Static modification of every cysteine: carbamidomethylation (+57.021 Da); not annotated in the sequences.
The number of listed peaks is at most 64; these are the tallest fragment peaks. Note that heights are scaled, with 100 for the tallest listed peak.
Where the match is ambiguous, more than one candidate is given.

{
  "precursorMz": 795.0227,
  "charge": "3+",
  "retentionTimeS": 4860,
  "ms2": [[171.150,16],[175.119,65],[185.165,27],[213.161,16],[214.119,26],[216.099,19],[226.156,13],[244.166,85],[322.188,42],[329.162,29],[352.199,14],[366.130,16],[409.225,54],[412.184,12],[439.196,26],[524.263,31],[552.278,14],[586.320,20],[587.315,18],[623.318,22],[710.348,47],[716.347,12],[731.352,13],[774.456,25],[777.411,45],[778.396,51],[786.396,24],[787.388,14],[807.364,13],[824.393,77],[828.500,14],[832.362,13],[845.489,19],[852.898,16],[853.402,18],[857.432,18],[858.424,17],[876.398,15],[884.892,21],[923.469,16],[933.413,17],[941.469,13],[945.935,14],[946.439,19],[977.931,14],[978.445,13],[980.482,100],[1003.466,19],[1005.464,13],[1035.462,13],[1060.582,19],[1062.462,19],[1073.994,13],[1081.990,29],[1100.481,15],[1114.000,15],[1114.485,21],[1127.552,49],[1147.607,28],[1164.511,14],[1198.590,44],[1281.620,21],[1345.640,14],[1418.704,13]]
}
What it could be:
* GVGTNWNGDHM(+15.99)AFGVNSVDSFR (90%)
* GVGTNWNGDH(+15.99)MAFGVNSVDSFR (5%)
The doubt is over which residue is modified.
Formula: C102H147N31O34S
Theoretical neutral mass: 2382.0447 Da
Matched intensity: 47%
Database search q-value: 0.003
Specificity: one end was not made by the enzyme
Assignments for the first candidate: 175.119 [y1] | 214.119 [b3] | 322.188 [y2] | 409.225 [y3] | 412.184 [b5-NH3] | 623.318 [y5] | 710.348 [y6] | 807.364 [y7-NH3] | 824.393 [y7] | 852.898 [y16-CH4SO++] | 853.402 [y16-CH4SO++ M+1] | 884.892 [y16++] | 923.469 [y8] | 945.935 [y17-CH4SO++] | 946.439 [y17-CH4SO++ M+1] | 977.931 [y17++] | 980.482 [y9] | 1081.990 [y20-CH4SO++] | 1114.000 [y20++] | 1127.552 [y10] | 1198.590 [y11] | 1281.620 [y12-CH4SO] | 1345.640 [y12]

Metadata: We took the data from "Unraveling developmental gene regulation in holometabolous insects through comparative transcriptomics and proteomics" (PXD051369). The analysed material came from Bombyx mori. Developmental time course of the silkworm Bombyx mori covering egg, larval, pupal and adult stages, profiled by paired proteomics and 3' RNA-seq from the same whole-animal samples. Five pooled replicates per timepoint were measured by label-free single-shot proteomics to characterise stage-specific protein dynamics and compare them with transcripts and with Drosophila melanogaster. Sample conditions: material: whole animal; time: pupa, day 3 post-pupation; stage: pupa. Cleavage enzyme: trypsin. Recorded with HCD fragmentation (instrument: Orbitrap Exploris 480).